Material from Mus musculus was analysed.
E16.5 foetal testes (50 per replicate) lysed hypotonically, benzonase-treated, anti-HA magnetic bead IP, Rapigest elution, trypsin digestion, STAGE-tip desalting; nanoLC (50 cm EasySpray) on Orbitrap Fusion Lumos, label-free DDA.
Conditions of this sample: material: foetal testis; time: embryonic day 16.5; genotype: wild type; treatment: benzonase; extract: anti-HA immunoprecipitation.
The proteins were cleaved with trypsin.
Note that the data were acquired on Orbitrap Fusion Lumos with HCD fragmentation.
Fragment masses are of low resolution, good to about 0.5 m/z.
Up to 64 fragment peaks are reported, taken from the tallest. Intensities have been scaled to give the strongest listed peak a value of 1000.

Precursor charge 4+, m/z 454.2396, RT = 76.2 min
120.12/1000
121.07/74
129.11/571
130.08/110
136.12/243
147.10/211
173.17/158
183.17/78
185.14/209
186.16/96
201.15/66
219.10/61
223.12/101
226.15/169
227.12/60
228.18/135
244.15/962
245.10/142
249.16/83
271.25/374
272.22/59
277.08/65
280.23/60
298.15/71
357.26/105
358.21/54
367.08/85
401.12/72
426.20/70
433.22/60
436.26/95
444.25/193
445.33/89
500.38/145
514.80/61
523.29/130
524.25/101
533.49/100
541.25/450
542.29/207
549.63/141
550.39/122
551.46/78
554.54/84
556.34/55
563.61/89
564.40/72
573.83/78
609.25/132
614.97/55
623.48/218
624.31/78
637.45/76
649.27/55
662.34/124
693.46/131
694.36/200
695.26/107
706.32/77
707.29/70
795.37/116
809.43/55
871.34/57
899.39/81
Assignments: 120.12 = Imm-F, 129.11 = y(1)-H2O, 136.12 = Imm-Y, 147.10 = y(1), 226.15 = y(2)-H2O, 228.18 = b(2), 244.15 = y(2), 271.25 = y(5) 2+, 357.26 = y(3), 444.25 = y(4), 523.29 = y(5)-H2O, 541.25 = y(5), 542.29 = y(5) isotope, 637.45 = b(10) 2+
Likeliest peptide: VKFEEDKSYFPSIPK, confident, 99%
Modifications: none; Elemental formula: C86H128N18O25; Calculated monoisotopic mass: 1812.9298 Da; Matched intensity: 51%; Cleavages seen: 6 of 14; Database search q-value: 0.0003; Protein: Unconventional myosin-VIIa (Myo7a, P97479); Residues: 2044-2058; Order taken from the database: V1-K2, F3-F10